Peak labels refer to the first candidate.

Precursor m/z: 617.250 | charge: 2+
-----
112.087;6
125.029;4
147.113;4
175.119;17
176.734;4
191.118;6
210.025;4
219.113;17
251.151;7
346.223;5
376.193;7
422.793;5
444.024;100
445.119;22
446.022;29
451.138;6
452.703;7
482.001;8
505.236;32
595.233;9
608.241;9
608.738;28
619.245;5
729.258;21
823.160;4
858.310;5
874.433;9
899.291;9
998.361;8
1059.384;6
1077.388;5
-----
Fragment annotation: immonium R-NH3 = 112.09 | y1 = 175.12 | a2 = 191.12 | b2 = 219.11 | y3 = 376.19 | y4 = 505.24 | precursor-H2O 2+ = 608.24 | precursor-NH3 2+ = 608.74 | b6 = 729.26 | b7 = 858.31 | y7-NH3 = 899.29 | y8-NH3 = 998.36 | b9 = 1059.38
Sequences that fit:
- AFVNC[+57.0215]DENSR and a sodium ion in place of a proton (+21.982 Da), position not fixed by the fragments | uncertain, 40%
Measured neutral mass: 1232.485 Da

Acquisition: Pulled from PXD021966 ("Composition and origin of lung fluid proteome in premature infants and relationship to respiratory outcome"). Species sampled: Homo sapiens. The sample: material: tracheal aspirate; clinical group: intubated premature infant with lung injury. enzyme=trypsin. The spectra come from Q Exactive, and fragmentation was by HCD.